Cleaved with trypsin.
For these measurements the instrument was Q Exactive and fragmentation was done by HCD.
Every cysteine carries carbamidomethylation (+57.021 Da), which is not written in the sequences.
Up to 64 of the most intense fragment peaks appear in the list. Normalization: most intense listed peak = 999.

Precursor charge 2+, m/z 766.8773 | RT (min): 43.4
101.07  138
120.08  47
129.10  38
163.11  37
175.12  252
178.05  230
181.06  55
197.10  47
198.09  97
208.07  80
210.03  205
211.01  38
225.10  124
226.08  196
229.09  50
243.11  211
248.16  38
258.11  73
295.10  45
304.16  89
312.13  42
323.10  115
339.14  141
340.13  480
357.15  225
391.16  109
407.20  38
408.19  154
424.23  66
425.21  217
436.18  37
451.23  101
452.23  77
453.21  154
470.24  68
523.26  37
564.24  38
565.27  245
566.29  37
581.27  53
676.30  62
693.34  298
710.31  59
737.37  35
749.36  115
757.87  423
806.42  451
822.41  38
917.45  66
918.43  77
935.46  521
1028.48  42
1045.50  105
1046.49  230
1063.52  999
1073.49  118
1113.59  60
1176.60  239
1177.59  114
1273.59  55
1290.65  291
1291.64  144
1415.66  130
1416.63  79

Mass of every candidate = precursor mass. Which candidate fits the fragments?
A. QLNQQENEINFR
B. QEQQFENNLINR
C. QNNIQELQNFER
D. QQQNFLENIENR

C

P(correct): 99%
Interpreted peaks: y1 +R = 175.12, y2 +E = 304.16, y3 +F = 451.23, y4 +N = 565.27, y5 +Q = 693.34, y6 +L = 806.42, y7 +E = 935.46, y8 +Q = 1063.52, y9 +I = 1176.60, y10 +N = 1290.65, b2 +QN = 243.11, b3 +N = 357.15, b4 +I = 470.24, y5-17 = 676.30, y7-18 = 917.45, y7-17 = 918.43, y8-18 = 1045.50, y8-17 = 1046.49, y8-18(2+) = 523.26, b2-18 = 225.10, b2-17 = 226.08, b3-18 = 339.14, b3-17 = 340.13, b4-18 = 452.23, b4-17 = 453.21, b6-17 = 710.31, b7-18 = 822.41, a1 = 101.07, parent-18(2+) = 757.87, int NN = 229.09, int QE = 258.11, int NFE = 391.16, imm F = 120.08